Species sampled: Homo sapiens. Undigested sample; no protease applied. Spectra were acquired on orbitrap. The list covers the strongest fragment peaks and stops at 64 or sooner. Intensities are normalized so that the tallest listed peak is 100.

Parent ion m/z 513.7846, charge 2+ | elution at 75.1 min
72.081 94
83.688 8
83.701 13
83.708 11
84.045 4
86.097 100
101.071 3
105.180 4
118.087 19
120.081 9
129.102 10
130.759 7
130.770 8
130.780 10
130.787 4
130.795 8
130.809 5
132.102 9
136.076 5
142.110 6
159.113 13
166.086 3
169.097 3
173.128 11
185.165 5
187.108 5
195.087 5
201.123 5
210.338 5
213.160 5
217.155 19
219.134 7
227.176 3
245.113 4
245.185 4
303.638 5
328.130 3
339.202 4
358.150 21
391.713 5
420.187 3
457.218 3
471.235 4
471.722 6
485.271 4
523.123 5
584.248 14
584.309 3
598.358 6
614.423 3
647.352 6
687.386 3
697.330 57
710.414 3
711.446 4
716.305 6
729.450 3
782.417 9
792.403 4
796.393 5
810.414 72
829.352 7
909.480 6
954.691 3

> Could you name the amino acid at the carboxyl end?
Valine, V.

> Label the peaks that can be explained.
y(1)+ 118.087
y(2)+ 217.155
y(8)++ 485.271
b(2)+ 195.087
b(3)+ 358.150
b(5)+ 584.248
b(6)+ 697.330
b(7)+ 810.414
b(8)+ 909.480
b(7)-H2O+ 792.403
a(7)+ 782.417
int(LV-CO) 185.165
int(LV) 213.160
int(IL) 227.176
immonium V 72.081
immonium E-H2O 84.045
immonium L/I 86.097
immonium Y 136.076

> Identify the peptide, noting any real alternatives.
GHYPEILVV (prob. 0.99)